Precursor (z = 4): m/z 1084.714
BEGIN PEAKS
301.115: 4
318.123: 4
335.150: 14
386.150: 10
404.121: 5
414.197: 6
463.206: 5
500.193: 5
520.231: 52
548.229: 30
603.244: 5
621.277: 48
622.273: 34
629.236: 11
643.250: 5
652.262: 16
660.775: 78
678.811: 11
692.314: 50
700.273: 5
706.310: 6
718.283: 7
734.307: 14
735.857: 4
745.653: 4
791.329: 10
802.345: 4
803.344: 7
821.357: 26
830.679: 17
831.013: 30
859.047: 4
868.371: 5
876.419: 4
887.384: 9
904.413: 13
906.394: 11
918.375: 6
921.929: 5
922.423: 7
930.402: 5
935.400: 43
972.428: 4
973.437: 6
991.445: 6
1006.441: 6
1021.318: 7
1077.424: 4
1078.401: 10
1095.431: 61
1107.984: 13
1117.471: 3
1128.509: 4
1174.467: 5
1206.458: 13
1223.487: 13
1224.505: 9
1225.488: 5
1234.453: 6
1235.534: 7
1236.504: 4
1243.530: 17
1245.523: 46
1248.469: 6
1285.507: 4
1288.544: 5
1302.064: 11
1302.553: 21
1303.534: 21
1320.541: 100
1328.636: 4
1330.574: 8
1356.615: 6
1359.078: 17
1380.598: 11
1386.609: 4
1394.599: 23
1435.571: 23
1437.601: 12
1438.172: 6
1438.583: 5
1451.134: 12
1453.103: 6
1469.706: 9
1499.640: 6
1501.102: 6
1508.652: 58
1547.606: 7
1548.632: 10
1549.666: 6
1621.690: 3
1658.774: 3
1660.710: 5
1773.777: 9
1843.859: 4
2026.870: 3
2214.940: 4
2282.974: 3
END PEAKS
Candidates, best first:
- C[Pyro-carbamidomethyl]LPGHWGLSHDLLGC[Carbamidomethyl]RPC[Carbamidomethyl]DC[Carbamidomethyl]DIGGALDPQC[Carbamidomethyl]NEATGQC[Carbamidomethyl]R (70%)
Measured neutral mass: 4334.827 Da
Identified fragments: 335.15: y2, 463.21: y3, 520.23: y4, 621.28: y5, 692.31: y6, 821.36: y7, 935.40: y8, 1095.43: y9, 1223.49: y10, 1320.54: y11, 660.78: y11 2+, 1435.57: y12, 718.28: y12 2+, 548.23: b5, 734.31: b6, 791.33: b7, 904.41: b8, 991.45: b9, 1128.51: b10, 1243.53: b11, 622.27: b11 2+, 1356.62: b12, 678.81: b12 2+, 1469.71: b13, 921.93: b16 2+, 1107.98: b19 2+, 1245.52: b21 2+, 830.68: b21 3+, 1302.06: b22 2+, 868.37: b22 3+, 1330.57: b23 2+, 887.38: b23 3+, 1359.08: b24 2+, 906.39: b24 3+, 1394.60: b25 2+, 1451.13: b26 2+, 1508.65: b27 2+, 318.12: y2-NH3, 803.34: y7-H2O, 918.38: y8-NH3, 1077.42: y9-H2O, 1078.40: y9-NH3, 1206.46: y10-NH3, 603.24: y10-H2O 2+, 652.26: y11-NH3 2+, 972.43: y18-H2O 2+, 973.44: b9-H2O, 1236.50: b21-H2O 2+, 1499.64: b27-H2O 2+, 706.31: a6, 876.42: a8, 386.15: int. PQC[Carbamidomethyl], 404.12: int. C[Carbamidomethyl]NE, 500.19: int. PQC[Carbamidomethyl]N, 629.24: int. PQC[Carbamidomethyl]NE, 700.27: int. PQC[Carbamidomethyl]NEA, 831.01: b21 3+ M+1, 922.42: b16 2+ M+1

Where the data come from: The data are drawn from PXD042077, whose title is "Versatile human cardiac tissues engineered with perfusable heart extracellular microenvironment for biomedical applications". The sample analysed here came from Sus scrofa domesticus. Decellularized porcine heart extracellular matrix (HEM) hydrogel, used as a scaffold for engineered human cardiac tissues, was profiled by bottom-up proteomics. The design tests reproducibility across production batches from one donor (A#1–A#3) and across different donor hearts (A, B, C). Recorded for this sample: material: decellularized heart extracellular matrix hydrogel. Cleavage enzyme: trypsin. The mass spectrometer used was Q Exactive HF, with HCD as the fragmentation method.